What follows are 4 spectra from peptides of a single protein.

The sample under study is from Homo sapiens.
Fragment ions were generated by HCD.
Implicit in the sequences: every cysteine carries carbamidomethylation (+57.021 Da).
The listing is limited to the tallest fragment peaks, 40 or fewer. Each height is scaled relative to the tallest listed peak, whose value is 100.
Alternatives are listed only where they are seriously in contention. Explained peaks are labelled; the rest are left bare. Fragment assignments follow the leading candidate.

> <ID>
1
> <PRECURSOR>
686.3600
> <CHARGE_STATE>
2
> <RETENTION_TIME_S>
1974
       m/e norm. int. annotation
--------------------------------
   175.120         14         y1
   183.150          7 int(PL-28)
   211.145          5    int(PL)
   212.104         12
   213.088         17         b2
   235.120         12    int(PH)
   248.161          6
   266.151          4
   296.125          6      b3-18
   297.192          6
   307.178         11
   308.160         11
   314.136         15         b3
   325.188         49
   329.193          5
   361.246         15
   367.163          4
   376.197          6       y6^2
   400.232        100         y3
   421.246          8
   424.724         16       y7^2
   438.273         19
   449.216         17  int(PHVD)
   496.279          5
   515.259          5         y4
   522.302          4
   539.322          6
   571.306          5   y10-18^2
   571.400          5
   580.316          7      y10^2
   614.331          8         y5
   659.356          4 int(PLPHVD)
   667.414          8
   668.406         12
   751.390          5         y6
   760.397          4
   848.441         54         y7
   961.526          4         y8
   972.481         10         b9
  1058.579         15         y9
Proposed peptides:
  PDTPLPHVDPQR - 99%

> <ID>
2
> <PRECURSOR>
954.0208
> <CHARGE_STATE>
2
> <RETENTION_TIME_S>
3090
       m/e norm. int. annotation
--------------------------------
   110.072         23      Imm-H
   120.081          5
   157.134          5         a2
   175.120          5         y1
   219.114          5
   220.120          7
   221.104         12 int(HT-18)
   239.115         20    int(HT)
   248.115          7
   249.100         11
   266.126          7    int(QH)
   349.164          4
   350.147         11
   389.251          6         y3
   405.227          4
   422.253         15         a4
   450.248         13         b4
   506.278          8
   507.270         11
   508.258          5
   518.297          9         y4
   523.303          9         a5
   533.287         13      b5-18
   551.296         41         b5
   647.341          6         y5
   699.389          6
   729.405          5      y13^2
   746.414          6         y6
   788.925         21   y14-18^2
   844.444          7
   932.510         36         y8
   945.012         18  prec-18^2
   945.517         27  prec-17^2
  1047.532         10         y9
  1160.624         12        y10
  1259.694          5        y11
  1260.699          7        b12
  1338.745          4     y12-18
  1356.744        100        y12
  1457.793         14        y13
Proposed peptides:
  ALQHTPVLDSVVEETLR - 99%

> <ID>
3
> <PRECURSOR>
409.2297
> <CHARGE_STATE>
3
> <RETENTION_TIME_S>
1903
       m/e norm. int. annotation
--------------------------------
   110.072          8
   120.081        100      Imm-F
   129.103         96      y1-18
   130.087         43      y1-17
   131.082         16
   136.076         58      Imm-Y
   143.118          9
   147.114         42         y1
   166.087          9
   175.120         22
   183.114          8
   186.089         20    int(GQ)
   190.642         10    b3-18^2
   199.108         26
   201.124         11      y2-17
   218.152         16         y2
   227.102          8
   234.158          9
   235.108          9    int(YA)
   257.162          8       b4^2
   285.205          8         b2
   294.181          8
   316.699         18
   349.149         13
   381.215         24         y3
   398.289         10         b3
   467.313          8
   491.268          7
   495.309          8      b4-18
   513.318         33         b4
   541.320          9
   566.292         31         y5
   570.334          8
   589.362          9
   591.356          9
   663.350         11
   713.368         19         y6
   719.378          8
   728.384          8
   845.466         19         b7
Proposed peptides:
  RKLDFGQYAK - 99%

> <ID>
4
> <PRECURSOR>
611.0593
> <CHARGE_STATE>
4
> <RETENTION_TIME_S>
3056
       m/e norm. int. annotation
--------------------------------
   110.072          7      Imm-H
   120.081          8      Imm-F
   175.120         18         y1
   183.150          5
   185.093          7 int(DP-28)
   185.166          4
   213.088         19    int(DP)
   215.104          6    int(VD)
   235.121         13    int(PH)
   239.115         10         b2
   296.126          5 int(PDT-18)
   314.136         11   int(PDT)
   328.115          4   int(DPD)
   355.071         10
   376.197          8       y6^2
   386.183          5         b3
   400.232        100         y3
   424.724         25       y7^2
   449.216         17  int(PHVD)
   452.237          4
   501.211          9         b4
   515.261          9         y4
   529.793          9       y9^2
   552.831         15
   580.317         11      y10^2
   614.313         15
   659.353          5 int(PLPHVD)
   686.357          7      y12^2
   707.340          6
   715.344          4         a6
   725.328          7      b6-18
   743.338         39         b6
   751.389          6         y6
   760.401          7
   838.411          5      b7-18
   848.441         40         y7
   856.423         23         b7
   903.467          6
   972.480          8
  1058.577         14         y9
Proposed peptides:
  THFDLELVDPDTPLPHVDPQR - 99%

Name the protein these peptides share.
7-alpha-hydroxycholest-4-en-3-one 12-alpha-hydroxylase (CYP8B1, Q9UNU6).

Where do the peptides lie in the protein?
RKLDFGQYAK (95-104), ALQHTPVLDSVVEETLR (333-349), THFDLELVDPDTPLPHVDPQR (459-479), PDTPLPHVDPQR (468-479).

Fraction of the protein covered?
Of 501 residues, they cover 48 (10%).